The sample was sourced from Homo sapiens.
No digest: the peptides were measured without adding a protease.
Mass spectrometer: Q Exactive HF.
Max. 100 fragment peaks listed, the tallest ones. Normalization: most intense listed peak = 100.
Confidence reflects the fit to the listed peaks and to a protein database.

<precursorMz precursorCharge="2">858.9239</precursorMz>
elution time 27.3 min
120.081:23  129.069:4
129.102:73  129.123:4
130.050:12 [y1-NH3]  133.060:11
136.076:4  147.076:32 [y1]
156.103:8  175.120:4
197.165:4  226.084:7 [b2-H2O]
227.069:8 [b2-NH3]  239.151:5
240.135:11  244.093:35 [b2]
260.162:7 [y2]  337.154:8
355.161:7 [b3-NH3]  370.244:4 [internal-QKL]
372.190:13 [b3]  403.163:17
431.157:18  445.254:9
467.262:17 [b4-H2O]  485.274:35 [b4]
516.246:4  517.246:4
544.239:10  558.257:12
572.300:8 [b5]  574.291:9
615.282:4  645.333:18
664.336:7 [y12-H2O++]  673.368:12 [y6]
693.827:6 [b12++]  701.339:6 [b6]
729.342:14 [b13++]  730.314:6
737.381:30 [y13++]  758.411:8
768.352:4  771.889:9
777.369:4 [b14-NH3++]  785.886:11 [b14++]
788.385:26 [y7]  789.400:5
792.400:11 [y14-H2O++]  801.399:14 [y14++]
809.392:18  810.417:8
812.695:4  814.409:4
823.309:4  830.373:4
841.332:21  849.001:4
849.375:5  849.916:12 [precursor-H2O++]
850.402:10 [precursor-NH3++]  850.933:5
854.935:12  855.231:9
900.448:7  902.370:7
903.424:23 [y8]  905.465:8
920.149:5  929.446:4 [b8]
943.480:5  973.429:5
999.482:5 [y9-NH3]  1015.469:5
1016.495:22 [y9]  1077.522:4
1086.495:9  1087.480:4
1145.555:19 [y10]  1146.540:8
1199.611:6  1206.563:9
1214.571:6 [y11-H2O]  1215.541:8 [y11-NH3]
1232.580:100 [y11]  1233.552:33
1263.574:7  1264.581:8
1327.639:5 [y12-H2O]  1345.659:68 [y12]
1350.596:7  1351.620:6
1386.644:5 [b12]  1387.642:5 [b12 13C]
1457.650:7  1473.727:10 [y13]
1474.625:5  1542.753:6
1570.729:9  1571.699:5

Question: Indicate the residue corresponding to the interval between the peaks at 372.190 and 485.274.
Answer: A gap of 113.084 fits leucine or isoleucine (L/I), residue mass 113.084.

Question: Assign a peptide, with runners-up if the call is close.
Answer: DQKLSELDDRADALQ, secure